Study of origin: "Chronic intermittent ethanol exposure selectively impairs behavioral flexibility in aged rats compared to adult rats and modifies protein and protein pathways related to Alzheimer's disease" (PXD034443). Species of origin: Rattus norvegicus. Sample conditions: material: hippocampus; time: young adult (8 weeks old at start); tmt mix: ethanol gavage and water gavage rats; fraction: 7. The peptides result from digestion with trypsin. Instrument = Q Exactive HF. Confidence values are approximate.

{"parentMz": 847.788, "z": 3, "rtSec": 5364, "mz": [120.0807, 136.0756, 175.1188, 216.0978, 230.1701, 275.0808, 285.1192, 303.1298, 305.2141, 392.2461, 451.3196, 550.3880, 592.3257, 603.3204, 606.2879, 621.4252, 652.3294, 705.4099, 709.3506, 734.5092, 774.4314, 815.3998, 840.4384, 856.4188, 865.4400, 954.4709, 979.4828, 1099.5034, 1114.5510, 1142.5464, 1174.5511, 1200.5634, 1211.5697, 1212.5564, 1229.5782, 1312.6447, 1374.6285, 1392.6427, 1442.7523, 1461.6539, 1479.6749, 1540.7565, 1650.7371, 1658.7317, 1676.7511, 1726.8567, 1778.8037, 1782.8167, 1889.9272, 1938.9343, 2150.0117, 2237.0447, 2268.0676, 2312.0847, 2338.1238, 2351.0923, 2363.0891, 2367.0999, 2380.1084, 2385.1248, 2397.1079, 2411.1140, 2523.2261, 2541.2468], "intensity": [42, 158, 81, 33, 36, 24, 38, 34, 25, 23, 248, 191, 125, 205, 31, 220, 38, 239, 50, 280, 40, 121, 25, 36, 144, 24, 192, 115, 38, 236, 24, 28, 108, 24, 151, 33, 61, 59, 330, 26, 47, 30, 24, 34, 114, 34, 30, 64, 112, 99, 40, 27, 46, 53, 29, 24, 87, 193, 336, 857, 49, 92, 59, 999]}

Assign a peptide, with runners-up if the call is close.
[TMTpro]-GTEIC[Carbamidomethyl]NYSYSNTILAVK[TMTpro] (99%)

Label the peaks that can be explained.
imm Y 136.0756, int SNT-H2O 285.1192, int SNT 303.1298, cleaved tag 305.2141, y(1) 451.3196, y(2) 550.3880, b(3) 592.3257, y(3) 621.4252, b(4) 705.4099, y(4) 734.5092, b(5) 865.4400, b(6) 979.4828, a(7) 1114.5510, b(7) 1142.5464, b(8)-H2O 1211.5697, b(8)-NH3 1212.5564, b(8) 1229.5782, b(9)-H2O 1374.6285, b(9) 1392.6427, b(10)-H2O 1461.6539, b(10) 1479.6749, b(12)-H2O 1676.7511

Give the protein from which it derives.
WD repeat domain phosphoinositide-interacting protein 2 (Wipi2, Q6AY57), residues 89 to 105.